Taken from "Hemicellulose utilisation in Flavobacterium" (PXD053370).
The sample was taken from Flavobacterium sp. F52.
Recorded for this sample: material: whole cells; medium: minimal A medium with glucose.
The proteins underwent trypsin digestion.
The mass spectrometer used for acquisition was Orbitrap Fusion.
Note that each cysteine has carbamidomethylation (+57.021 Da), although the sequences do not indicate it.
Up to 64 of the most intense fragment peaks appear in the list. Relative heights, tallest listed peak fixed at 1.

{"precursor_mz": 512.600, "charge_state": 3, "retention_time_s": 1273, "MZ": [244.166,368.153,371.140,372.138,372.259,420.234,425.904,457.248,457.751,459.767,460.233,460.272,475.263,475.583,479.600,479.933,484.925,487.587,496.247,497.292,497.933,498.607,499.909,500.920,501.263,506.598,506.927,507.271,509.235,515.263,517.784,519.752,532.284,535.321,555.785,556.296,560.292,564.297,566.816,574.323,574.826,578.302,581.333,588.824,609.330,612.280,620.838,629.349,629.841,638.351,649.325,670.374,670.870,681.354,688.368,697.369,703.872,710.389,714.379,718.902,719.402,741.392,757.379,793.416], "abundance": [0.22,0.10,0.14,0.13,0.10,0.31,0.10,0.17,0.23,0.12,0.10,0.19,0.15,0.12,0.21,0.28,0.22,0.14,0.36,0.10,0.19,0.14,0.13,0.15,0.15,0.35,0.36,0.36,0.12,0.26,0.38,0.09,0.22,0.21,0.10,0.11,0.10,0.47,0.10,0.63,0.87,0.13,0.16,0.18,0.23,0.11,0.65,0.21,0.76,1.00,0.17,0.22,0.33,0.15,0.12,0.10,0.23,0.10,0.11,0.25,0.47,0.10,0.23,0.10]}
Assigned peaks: y2 at 244.166 | y3 at 372.259 | y4 at 535.321 | y7^2 at 460.272 | y8^2 at 517.784 | y9^2 at 574.323 | y10^2 at 638.351 | y10^3 at 425.904 | y11^2 at 703.872 | y10-18^2 at 629.349 | y10-17^2 at 629.841 | b3-18 at 371.140 | precursor-18^3 at 506.598 | precursor-17^3 at 506.927 | y9^2+i at 574.826
Peptide: EMQLDRDIYKPK (prob. 99%)
Mods: none; Elemental formula: C67H110N18O21S; Calculated mass: 1534.7814 Da; Share of listed intensity explained: 38%; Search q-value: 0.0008; Precursor neutral mass: 1534.778 Da; Order taken from the database: R6-I8, P11-K12